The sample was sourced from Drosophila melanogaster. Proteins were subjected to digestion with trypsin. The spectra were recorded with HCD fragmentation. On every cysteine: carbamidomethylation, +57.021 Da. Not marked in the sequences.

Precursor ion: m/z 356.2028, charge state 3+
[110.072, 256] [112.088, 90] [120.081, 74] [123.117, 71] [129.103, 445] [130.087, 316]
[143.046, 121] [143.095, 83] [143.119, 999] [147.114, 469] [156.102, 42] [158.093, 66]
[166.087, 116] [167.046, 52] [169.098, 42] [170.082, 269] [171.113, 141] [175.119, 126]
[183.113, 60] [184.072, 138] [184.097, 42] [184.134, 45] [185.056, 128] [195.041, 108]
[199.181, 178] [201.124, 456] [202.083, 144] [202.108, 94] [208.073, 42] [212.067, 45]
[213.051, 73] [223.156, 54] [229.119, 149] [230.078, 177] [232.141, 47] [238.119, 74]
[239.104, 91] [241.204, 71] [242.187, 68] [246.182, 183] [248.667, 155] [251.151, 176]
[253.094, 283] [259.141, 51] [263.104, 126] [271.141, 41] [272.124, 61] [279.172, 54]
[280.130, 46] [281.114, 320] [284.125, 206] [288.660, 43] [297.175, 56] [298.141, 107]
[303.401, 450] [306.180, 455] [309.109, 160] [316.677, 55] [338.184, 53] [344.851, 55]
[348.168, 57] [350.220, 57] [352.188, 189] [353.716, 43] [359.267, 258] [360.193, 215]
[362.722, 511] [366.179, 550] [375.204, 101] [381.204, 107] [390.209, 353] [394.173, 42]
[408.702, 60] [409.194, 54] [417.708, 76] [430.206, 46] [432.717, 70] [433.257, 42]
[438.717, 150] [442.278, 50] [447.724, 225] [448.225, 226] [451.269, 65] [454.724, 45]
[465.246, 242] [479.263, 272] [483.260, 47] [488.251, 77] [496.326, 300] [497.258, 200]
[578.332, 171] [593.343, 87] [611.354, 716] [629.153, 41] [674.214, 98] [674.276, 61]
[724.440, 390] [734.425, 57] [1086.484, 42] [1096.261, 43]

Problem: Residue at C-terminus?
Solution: K, lysine.

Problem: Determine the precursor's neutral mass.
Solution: The value is 1065.587 Da, the product of (m/z − 1.00728) and 3.

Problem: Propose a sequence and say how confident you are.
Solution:
1) NDIIDHLVK: almost certain

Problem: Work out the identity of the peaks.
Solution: {"110.07": "H immonium", "129.10": "y1-H2O", "130.09": "y1-NH3", "147.11": "y1", "202.08": "a2", "212.07": "b2-H2O", "213.05": "b2-NH3", "230.08": "b2", "246.18": "y2", "248.67": "y4 2+", "297.18": "y5-H2O 2+", "306.18": "y5 2+", "350.22": "internal-HLV", "353.72": "y6-H2O 2+", "359.27": "y3", "362.72": "y6 2+", "366.18": "internal-IDH", "465.25": "internal-DHLV", "479.26": "internal-IIDH", "496.33": "y4", "593.34": "y5-H2O", "611.35": "y5", "724.44": "y6"}

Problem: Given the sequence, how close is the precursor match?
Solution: We calculate m/z 356.2012, so the error is +4.4 ppm.

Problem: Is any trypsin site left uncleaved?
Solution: No, none.